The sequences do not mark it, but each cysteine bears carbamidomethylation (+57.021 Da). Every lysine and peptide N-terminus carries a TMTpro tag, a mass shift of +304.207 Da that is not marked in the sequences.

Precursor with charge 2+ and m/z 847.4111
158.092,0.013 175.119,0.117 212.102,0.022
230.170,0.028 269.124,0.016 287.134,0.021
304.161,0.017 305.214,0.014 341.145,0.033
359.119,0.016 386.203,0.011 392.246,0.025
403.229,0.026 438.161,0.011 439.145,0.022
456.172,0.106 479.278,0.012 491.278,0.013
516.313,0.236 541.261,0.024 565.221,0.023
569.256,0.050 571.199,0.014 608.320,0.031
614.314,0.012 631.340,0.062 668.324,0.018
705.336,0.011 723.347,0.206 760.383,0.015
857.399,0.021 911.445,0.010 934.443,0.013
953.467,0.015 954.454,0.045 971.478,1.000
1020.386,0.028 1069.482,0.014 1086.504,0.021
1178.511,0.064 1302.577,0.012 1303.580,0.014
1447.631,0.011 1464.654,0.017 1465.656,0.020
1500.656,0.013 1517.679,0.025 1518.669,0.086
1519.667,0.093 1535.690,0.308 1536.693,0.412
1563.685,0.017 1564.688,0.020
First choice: SSEDPNEDIVER, probability 0.99
Theoretical neutral mass: 1692.8127 Da
Precursor error: -3.0 ppm
Intensity explained: 65%
From protein: Immunoglobulin J chain (JCHAIN, P01591)
Location: 47-58
Protein's organism: Homo sapiens
Fragment assignments:
158.092,0.013 [y1-NH3] 175.119,0.117 [y1] 212.102,0.022 [PN internal]
230.170,0.028 [unknown] 269.124,0.016 [unknown] 287.134,0.021 [y2-NH3]
304.161,0.017 [y2] 305.214,0.014 [cleaved tag] 341.145,0.033 [PNE internal]
359.119,0.016 [NED internal] 386.203,0.011 [y3-NH3] 392.246,0.025 [b1]
403.229,0.026 [y3] 438.161,0.011 [unknown] 439.145,0.022 [unknown]
456.172,0.106 [EDPN internal] 479.278,0.012 [b2] 491.278,0.013 [unknown]
516.313,0.236 [y4] 541.261,0.024 [unknown] 565.221,0.023 [unknown]
569.256,0.050 [PNEDI internal] 571.199,0.014 [unknown] 608.320,0.031 [b3]
614.314,0.012 [y5-NH3] 631.340,0.062 [y5] 668.324,0.018 [PNEDIV internal]
705.336,0.011 [b4-H2O] 723.347,0.206 [b4] 760.383,0.015 [y6]
857.399,0.021 [y7-NH3] 911.445,0.010 [unknown] 934.443,0.013 [b6]
953.467,0.015 [y8-H2O] 954.454,0.045 [y8-NH3] 971.478,1.000 [y8]
1020.386,0.028 [unknown] 1069.482,0.014 [y9-NH3] 1086.504,0.021 [y9]
1178.511,0.064 [b8] 1302.577,0.012 [y11] 1303.580,0.014 [y11 isotope]
1447.631,0.011 [unknown] 1464.654,0.017 [unknown] 1465.656,0.020 [unknown]
1500.656,0.013 [unknown] 1517.679,0.025 [unknown] 1518.669,0.086 [unknown]
1519.667,0.093 [unknown] 1535.690,0.308 [unknown] 1536.693,0.412 [unknown]
1563.685,0.017 [unknown] 1564.688,0.020 [unknown]

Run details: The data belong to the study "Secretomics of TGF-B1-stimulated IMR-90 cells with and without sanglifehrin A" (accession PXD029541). Derived from Homo sapiens. Sample conditions: strain: IMR-90; material: lung fibroblast culture supernatant (secretome); method: TMT multiplexed, Orbitrap Fusion Lumos; extract: tryptic peptides. The protease here was trypsin.